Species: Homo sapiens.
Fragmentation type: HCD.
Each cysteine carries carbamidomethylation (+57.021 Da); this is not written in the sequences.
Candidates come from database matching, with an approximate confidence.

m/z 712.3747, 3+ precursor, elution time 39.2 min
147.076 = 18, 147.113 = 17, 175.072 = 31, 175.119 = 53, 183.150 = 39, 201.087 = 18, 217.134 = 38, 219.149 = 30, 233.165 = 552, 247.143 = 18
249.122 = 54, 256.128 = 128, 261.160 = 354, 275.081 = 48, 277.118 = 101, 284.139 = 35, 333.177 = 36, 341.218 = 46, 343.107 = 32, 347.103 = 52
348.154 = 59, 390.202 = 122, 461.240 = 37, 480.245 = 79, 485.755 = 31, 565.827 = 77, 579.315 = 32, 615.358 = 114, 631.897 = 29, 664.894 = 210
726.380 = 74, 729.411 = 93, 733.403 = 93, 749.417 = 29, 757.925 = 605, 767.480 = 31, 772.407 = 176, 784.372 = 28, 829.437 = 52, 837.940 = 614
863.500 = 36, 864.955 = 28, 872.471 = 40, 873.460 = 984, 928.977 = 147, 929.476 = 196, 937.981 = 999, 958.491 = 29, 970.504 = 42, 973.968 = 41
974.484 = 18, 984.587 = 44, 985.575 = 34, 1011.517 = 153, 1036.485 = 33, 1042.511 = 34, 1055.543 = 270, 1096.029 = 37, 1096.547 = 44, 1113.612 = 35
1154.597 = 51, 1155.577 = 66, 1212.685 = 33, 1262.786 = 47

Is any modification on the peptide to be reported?
Nope.

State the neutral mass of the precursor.
It comes to 2134.102 Da, via (m/z − 1.00728) × 3.

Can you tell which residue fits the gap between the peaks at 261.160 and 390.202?
They sit 129.042 apart, and that matches glutamate (E) (residue mass 129.043).

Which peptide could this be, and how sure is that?
LFEACGEVVQIRPIFSNR (0.99)

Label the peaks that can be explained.
y1 +R 175.119; y6 733.403; y9++ +QIR 565.827; y10++ +V 615.358; y11++ +V 664.894; y12++ +E 729.411; y13++ +G 757.925; y14++ +C 837.940; y15++ +A 873.460; y16++ +E 937.981; y17++ +F 1011.517; b2 +LF 261.160; b3 +E 390.202; b4 +A 461.240; y7-NH3 872.471; y9-NH3 1113.612; y10-NH3 1212.685; y13-NH3++ 749.417; y15-NH3++ 864.955; y16-H2O++ 928.977; y16-NH3++ 929.476; a2 233.165; int(EA) 201.087; int(FE-CO) 249.122; int(FE) 277.118; int(VQI) 341.218; int(CGE) 347.103; int(FEA) 348.154

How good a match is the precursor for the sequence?
Calculated m/z 712.3737 implies an error of +1.4 ppm.

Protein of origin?
Spliceosome associated factor 3, U4/U6 recycling protein (SART3, Q15020), residues 725 to 742.